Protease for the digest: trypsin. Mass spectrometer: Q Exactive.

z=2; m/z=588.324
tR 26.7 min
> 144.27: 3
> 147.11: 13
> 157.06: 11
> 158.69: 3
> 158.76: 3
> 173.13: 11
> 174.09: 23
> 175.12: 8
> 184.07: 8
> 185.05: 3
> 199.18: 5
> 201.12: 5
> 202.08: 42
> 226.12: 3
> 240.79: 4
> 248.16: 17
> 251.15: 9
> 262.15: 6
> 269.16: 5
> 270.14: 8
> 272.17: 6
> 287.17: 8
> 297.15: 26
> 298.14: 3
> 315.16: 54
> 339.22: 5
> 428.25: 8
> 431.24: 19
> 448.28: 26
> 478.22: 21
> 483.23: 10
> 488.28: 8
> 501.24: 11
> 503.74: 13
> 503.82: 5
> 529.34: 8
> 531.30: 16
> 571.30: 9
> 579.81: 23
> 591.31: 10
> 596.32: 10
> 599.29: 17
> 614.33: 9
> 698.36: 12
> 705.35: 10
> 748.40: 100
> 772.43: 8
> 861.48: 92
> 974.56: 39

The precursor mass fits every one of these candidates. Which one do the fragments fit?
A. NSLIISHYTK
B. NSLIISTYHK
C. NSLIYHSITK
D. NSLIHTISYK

C

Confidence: 0.99
Interpreted peaks: 147.11: y1, 173.13: int SL-28, 174.09: a2, 184.07: b2-18, 185.05: b2-17, 201.12: int SL, 202.08: b2, 248.16: y2, 287.17: a3, 297.15: b3-18, 298.14: b3-17, 315.16: b3, 428.25: b4, 431.24: y7^2+, 448.28: y4, 501.24: int IYHS, 531.30: y9^2+, 579.81: prec-17^2+, 591.31: b5, 748.40: y6, 861.48: y7, 974.56: y8